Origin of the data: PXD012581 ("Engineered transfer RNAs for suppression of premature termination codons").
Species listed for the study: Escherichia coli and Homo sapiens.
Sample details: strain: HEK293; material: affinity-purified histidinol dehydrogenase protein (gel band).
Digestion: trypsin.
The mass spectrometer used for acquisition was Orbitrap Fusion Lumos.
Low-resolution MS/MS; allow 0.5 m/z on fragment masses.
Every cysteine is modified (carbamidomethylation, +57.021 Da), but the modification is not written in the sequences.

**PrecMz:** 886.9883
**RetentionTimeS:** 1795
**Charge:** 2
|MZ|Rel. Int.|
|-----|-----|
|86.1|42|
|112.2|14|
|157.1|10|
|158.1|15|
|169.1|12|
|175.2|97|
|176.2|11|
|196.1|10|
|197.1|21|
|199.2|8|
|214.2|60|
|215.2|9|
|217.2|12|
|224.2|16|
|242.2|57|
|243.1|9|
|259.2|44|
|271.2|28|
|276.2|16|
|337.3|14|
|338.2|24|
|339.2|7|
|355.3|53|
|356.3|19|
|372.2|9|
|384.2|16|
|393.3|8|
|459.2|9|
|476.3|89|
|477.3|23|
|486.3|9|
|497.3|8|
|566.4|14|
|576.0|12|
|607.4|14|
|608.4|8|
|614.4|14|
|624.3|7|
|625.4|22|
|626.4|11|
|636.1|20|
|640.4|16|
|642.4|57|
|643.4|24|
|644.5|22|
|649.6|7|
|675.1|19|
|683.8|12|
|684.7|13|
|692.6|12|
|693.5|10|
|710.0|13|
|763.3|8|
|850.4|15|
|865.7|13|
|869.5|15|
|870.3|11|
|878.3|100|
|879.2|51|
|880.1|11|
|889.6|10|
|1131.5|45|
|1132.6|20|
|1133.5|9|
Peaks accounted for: 86.1 -> immonium L/I, 157.1 -> y1-H2O, 158.1 -> y1-NH3, 175.2 -> y1, 214.2 -> a2, 224.2 -> b2-H2O, 242.2 -> b2, 259.2 -> y2-NH3, 276.2 -> y2, 337.3 -> b3-H2O, 338.2 -> b3-NH3, 355.3 -> b3, 372.2 -> y3-NH3, 459.2 -> y4-NH3, 476.3 -> y4, 477.3 -> y4 13C, 486.3 -> b4, 566.4 -> y11++, 614.4 -> a5, 624.3 -> b5-H2O, 625.4 -> b5-NH3, 626.4 -> b5-NH3 13C, 642.4 -> b5, 643.4 -> b5 13C, 649.6 -> b12++, 710.0 -> y13++, 763.3 -> y7, 850.4 -> y8, 878.3 -> precursor-H2O++, 1131.5 -> y11, 1132.6 -> y11 13C
Interpretation: QLLMRPAISASESITR (99%)
Mods: none
Chemical formula: C75H133N23O24S
Cleavages seen: 9 of 15
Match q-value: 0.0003
Source protein: Histidinol dehydrogenase (hisD, Q8X8T3)